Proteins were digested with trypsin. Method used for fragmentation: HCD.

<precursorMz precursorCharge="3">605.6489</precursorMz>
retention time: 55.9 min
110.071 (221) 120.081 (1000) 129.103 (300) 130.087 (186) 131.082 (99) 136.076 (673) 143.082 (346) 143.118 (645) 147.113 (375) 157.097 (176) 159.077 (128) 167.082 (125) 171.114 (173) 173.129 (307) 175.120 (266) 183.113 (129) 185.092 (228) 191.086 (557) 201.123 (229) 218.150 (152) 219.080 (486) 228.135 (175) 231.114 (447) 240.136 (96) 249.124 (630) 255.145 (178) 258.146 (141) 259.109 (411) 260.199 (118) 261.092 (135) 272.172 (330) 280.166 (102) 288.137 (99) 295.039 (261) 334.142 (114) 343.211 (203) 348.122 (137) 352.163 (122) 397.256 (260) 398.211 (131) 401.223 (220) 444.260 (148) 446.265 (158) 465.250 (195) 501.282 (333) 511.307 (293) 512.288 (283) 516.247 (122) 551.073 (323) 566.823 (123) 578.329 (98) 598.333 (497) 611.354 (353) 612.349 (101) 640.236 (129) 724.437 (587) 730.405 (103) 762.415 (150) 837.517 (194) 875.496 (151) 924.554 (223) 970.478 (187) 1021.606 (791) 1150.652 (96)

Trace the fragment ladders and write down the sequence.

From precursor m/z 605.6489 and charge 3+, the neutral mass comes to 1813.925 Da.

y-ion series, C-terminus onward, starting at 19.018 (water plus a proton):
y1 147.113: +128.095 = K
y2 260.199: +113.086 = L/I
y3 397.256: +137.057 = H
y4 512.288: +115.032 = D
y5 611.354: +99.066 = V
y6 724.437: +113.083 = L/I
y7 837.517: +113.080 = L/I
y8 924.554: +87.037 = S
y9 1021.606: +97.052 = P
y10 1150.652: +129.046 = E
From the end of the y ladder to the whole peptide (MH+): 664.28 = an unresolved gap

Reading, N- to C-terminus: [gap 664.28]EPSLLVDHLK (unresolved stretches are given as masses). I and L are not distinguished.

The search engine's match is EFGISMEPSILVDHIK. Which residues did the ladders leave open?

- EFGISM: calculated 664.289, observed 664.28
Calculated mass 1813.928 Da; observed 1813.925 Da.

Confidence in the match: confident
Identified fragments: y1 at 147.113; y2 at 260.199; y3 at 397.256; y4 at 512.288; y5 at 611.354; y6 at 724.437; y7 at 837.517; y8 at 924.554; y9 at 1021.606; y9++ at 511.307; y10 at 1150.652; b3 at 334.142; y1-H2O at 129.103; y1-NH3 at 130.087; y10-H2O++ at 566.823; b2-H2O at 259.109; b5-H2O at 516.247; a2 at 249.124; int GIS-H2O at 240.136; int GIS at 258.146; int SME at 348.122; int VDH at 352.163; int LVDH at 465.250; imm H at 110.071; imm F at 120.081